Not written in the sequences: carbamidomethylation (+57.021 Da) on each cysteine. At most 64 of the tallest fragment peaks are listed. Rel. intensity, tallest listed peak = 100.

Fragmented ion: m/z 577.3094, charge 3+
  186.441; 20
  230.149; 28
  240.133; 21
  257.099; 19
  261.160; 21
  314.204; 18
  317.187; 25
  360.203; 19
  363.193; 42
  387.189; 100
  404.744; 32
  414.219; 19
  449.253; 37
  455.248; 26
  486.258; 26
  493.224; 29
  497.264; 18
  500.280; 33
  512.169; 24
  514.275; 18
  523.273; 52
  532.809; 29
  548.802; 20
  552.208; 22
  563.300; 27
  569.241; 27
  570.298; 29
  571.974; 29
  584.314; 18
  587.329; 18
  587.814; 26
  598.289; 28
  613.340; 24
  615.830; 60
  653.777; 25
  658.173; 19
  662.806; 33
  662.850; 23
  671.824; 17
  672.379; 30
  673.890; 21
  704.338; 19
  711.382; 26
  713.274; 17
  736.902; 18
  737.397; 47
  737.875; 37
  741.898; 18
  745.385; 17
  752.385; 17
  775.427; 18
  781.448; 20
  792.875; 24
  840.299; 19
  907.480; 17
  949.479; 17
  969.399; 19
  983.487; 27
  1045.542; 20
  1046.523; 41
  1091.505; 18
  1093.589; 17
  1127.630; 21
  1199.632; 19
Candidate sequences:
  TGVELGKPTHFTVN[Deamidated]TK, weak
Interpreted peaks: 387.19 b4, 615.83 y11++, 523.27 y9++, 363.19 y3, 500.28 b5, 672.38 y12++, 230.15 a3, 563.30 y5, 240.13 b3-H2O, 1045.54 y9, 584.31 b11++, 587.33 y10++, 514.28 y9-H2O++, 736.90 y13++, 741.90 b14++

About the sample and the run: Sample from Ovis aries. Peptides were generated by digestion with trypsin. MS used: timsTOF Pro.